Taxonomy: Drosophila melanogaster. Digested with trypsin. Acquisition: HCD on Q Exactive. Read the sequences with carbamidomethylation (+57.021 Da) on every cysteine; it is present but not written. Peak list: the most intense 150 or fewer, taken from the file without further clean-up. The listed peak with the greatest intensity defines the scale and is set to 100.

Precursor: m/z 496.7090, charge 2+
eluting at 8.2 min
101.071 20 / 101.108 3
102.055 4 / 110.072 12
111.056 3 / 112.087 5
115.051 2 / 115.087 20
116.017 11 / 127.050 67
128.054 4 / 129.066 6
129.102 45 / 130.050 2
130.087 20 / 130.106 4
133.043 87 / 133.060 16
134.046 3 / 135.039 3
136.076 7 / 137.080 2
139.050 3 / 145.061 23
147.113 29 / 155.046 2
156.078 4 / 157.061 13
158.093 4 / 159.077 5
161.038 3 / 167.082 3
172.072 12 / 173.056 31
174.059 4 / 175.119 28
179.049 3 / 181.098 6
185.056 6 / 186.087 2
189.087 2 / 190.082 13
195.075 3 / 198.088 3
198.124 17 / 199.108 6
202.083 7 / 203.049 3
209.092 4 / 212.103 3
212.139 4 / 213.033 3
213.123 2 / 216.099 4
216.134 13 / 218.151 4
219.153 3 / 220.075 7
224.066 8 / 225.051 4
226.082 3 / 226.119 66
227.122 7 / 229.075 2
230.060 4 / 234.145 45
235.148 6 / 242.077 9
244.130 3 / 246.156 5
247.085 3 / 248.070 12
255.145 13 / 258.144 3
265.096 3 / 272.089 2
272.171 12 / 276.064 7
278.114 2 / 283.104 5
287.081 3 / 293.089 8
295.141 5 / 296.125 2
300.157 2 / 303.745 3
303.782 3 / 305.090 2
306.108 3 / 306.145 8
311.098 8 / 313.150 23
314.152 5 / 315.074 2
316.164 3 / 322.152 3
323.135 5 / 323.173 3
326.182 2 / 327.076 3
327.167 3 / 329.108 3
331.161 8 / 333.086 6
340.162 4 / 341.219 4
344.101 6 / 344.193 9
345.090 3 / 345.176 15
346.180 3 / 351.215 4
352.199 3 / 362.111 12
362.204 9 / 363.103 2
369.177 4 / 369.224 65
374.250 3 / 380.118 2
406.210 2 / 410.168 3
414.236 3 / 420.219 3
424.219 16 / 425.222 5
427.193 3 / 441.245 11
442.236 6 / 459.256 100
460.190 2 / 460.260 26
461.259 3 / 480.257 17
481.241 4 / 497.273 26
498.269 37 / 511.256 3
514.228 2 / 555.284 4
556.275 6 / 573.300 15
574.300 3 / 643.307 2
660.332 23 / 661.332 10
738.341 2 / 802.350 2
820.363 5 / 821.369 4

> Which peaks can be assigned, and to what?
101.071 is Imm-Q | 101.108 is Imm-K | 129.102 is y1-H2O | 130.087 is y1-NH3 | 130.106 is y1-H2O 13C | 133.043 is Imm-C(cam) | 134.046 is Imm-C(cam) 13C | 145.061 is a2 | 147.113 is y1 | 155.046 is b2-H2O | 173.056 is b2 | 174.059 is b2 13C | 216.134 is y2-H2O | 234.145 is y2 | 235.148 is y2 13C | 295.141 is internal-PQS-H2O | 305.090 is a3 | 313.150 is internal-PQS | 314.152 is internal-PQS 13C | 315.074 is b3-H2O | 322.152 is y6-NH3^2 | 333.086 is b3 | 340.162 is internal-NPQ | 344.101 is internal-CSN-H2O | 344.193 is y3-H2O | 345.176 is y3-NH3 | 346.180 is y3-NH3 13C | 362.111 is internal-CSN | 362.204 is y3 | 427.193 is internal-SNPQ | 441.245 is y4-H2O | 459.256 is y4 | 460.260 is y4 13C | 555.284 is y5-H2O | 556.275 is y5-NH3 | 573.300 is y5 | 574.300 is y5 13C | 643.307 is y6-NH3 | 660.332 is y6 | 661.332 is y6 13C | 802.350 is y7-H2O | 820.363 is y7 | 821.369 is y7 13C

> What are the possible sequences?
GDCSNPQSK
How sure: 99%

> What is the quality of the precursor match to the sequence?
The calculated value is m/z 496.7087, and the resulting error is +0.5 ppm.